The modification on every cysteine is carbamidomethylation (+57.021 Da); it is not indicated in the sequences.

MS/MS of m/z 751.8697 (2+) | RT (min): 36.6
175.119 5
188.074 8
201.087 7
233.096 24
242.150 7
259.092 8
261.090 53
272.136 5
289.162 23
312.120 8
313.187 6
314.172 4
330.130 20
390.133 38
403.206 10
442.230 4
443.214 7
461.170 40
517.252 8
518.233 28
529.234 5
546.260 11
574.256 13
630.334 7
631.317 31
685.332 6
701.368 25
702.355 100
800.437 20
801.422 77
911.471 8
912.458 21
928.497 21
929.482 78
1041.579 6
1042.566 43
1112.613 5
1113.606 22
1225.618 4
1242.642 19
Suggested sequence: MEEALQVAIN[Deamidated]NNR (80%); or MEEALQVAINN[Deamidated]NR (20%)
The doubt is over which residue is modified.
From protein: Probable E3 ubiquitin-protein ligase HERC6 (HERC6, Q8IVU3); Location: 1000-1012
Interpreted peaks (top candidate): y1 175.119, y2 289.162, y3 403.206, y4 518.233, y5 631.317, y6 702.355, y7 801.422, y8 929.482, y9 1042.566, y10 1113.606, y11 1242.642, b2 261.090, b3 390.133, b4 461.170, b5 574.256, y2-NH3 272.136, y6-NH3 685.332, y8-NH3 912.458, y11-NH3 1225.618, a2 233.096, a5 546.260, int. EA 201.087, int. LQ 242.150, int. EE 259.092, int. EEA-H2O 312.120, int. ALQ 313.187, int. EAL 314.172, int. EEA 330.130, int. EALQ 442.230, int. EEAL 443.214

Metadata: organism=Homo sapiens. The digest was prepared with trypsin. How were the ions fragmented? By HCD.